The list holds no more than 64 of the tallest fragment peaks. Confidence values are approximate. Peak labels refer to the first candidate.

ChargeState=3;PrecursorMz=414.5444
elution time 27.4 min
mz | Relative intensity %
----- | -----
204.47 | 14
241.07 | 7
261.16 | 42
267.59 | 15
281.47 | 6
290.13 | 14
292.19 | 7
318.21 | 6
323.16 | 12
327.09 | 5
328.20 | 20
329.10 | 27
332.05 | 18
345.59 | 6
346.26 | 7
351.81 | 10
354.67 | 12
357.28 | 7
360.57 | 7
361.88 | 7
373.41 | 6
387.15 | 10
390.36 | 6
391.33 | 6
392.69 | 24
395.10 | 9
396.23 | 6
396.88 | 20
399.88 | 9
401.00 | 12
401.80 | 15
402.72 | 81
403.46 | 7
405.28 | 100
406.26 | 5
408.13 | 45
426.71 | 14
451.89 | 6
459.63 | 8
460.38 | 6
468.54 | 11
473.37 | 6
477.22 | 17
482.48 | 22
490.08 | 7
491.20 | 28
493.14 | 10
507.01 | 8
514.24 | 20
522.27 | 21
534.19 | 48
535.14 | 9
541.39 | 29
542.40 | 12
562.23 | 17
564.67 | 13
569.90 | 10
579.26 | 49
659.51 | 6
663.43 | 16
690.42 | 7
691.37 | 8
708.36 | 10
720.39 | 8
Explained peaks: 261.16 [y(3) +GGK]; 408.13 [y(4) +F]; 522.27 [y(5) +N]; 579.26 [y(6) +G]; 290.13 [y(6)^2]; 708.36 [y(7) +E]; 354.67 [y(7)^2]; 292.19 [b(2) +KY]; 405.28 [b(3) +I]; 534.19 [b(4) +E]; 663.43 [b(5) +E]; 720.39 [b(6) +G]; 491.20 [b(8)^2 +NF]; 387.15 [b(3)-H2O]; 406.26 [b(3) isotope]; 535.14 [b(4) isotope]
Call: KYIEEGNFGGK, 99%
Modifications: none | Molecular formula: C56H84N14O18 | Theoretical neutral mass: 1240.6088 Da | Error: +2.1 ppm | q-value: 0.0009 | Neutral mass: 1240.611 Da | Order taken from the database: K1-Y2, G9-K11

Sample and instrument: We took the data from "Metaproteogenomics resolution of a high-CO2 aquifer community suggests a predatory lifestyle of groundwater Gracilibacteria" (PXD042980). Filter protein extraction (SDS, sonication, TCA precipitation), SDS-PAGE with ten gel slices per lane, in-gel trypsin digestion; C18 nanoLC (82 min gradient) on LTQ Orbitrap Elite, CID top 20 DDA. Sample conditions: organism: groundwater microbial community; material: filtered groundwater biomass; setting: high-CO2 cold-water geyser groundwater; extract: SDS protein extract, in-gel tryptic digest. Cleaved with trypsin. Mass spectrometer: LTQ Orbitrap Elite. Fragmentation method: CID. Expect fragment mass errors of up to 0.5 m/z.